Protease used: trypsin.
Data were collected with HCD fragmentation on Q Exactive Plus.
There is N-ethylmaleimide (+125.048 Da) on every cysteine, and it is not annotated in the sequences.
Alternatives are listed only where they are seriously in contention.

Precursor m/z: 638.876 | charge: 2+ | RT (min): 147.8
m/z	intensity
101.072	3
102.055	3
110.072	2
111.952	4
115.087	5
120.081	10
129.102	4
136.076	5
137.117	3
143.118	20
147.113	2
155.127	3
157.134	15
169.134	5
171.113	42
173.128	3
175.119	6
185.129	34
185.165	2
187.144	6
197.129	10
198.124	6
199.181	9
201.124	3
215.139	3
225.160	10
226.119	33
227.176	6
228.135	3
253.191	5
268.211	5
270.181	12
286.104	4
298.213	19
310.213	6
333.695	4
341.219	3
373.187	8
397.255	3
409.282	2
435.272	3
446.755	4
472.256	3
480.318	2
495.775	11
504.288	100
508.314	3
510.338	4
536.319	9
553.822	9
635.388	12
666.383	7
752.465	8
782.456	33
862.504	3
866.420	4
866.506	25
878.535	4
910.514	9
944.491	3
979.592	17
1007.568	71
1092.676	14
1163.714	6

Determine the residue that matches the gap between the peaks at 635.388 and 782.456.
The separation is 147.068, consistent with phenylalanine (F) at residue mass 147.068.

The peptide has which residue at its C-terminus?
R (arginine).

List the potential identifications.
{"GIVPQFVTFLR": "confident"}

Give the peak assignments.
175.119 y1, 435.272 y3, 536.319 y4, 635.388 y5, 782.456 y6, 910.514 y7, 1007.568 y8, 504.288 y8++, 553.822 y9++, 171.113 b2, 270.181 b3, 446.755 y7-H2O++, 495.775 y8-NH3++, 143.118 a2, 169.134 int. VP-CO, 173.128 int. VT-CO, 197.129 int. VP, 198.124 int. PQ-CO, 201.124 int. VT, 226.119 int. PQ, 310.213 int. IVP, 373.187 int. PQF, 472.256 int. VPQF, 101.072 Q immonium, 120.081 F immonium

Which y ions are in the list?
y1, y3, y4, y5, y6, y7, y8 and y9.